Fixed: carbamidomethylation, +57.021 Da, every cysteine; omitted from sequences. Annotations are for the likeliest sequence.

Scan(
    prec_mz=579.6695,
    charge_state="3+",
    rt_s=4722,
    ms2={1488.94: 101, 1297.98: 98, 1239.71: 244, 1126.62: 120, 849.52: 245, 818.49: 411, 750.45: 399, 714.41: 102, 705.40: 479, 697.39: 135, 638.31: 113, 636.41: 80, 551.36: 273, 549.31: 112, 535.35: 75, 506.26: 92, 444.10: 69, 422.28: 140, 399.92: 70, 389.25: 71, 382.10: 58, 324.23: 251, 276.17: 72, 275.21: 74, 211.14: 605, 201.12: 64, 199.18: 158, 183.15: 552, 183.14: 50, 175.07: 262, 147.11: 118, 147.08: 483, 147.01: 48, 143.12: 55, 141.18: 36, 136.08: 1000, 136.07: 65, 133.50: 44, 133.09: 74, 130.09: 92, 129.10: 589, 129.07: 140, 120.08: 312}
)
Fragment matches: 147.11 = y1 +K, 275.21 = y2 +K, 422.28 = y3 +F, 636.41 = y5 +TI, 750.45 = y6 +N, 849.52 = y7 +V, 1126.62 = y9 +NY, 1239.71 = y10 +I, 175.07 = b2 +SS, 129.10 = y1-H2O, 130.09 = y1-NH3, 147.08 = a2, 183.15 = int PL-CO, 211.14 = int PL, 276.17 = int FK, 324.23 = int PLI, 551.36 = int PLIIN, 120.08 = imm. F, 136.08 = imm. Y
Matches: {"SSPLIINYVNTIFKK": "99%"}
Mods: none | Formula: C82H133N19O22 | Theoretical neutral mass: 1735.9873 Da | Precursor mass error: -0.3 ppm | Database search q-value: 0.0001 | Precursor neutral mass: 1735.987 Da | Residues whose order the peaks leave open: P3-I5, N7-Y8, T11-I12

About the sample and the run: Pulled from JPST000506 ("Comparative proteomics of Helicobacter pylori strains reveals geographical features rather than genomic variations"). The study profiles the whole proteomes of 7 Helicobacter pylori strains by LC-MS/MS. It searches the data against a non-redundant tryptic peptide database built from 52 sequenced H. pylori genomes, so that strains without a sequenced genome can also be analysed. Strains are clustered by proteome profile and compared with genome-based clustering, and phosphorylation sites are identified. Recorded for this sample: organism: Helicobacter pylori. Enzymatic digestion was performed using trypsin.